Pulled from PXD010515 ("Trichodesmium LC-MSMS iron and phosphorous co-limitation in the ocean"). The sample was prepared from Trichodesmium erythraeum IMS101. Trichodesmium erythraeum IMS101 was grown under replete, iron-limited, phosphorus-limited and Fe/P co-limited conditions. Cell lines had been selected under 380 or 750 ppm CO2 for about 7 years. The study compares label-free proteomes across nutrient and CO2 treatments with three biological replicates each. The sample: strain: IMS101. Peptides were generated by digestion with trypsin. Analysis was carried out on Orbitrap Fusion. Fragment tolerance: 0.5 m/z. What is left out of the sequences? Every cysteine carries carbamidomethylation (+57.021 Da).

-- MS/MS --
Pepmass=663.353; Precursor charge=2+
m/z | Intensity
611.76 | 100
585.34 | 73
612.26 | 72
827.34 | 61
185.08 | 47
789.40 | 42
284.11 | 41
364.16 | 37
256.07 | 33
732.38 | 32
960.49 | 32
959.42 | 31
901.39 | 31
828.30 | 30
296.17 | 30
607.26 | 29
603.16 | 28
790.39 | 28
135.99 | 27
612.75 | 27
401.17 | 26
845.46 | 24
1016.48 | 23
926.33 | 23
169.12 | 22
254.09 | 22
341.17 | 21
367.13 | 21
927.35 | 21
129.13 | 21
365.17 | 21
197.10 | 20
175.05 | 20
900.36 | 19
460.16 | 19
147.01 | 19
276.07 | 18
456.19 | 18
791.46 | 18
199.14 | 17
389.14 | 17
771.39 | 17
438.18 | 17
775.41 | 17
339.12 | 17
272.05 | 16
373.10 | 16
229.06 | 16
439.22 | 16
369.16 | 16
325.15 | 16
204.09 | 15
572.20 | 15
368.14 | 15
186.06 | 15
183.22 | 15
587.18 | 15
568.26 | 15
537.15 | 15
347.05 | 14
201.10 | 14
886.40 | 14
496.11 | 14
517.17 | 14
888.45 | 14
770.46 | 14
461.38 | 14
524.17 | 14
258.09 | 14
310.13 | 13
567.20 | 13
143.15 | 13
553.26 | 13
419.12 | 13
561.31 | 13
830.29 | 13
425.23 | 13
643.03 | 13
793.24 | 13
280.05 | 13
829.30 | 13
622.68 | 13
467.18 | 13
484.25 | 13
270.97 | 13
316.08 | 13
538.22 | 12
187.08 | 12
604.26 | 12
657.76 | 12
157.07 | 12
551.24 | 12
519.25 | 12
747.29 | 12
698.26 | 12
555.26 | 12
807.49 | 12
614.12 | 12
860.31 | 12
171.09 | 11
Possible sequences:
* [Gln->pyro-Glu]-QAIAAVGQGQIMR - 90%
Chemical formula: C56H96N18O17S; Explained intensity: 13%; Bond coverage: 8 of 12; Source protein: Glutamate 5-kinase (proB, Q114A6); Position in protein: 71-83; Organism: Trichodesmium erythraeum; Precursor neutral mass: 1324.691 Da; Residues whose order the peaks leave open: Q1-A2, Q8-Q10, I11-M12
Identified fragments:
789.40  y7
732.38  y6
959.42  y9
296.17  b3
367.13  b4
175.05  y1
438.18  b5
339.12  a4
183.22  b2
888.45  y8
419.12  y3
157.07  y1-H2O
519.25  b6-H2O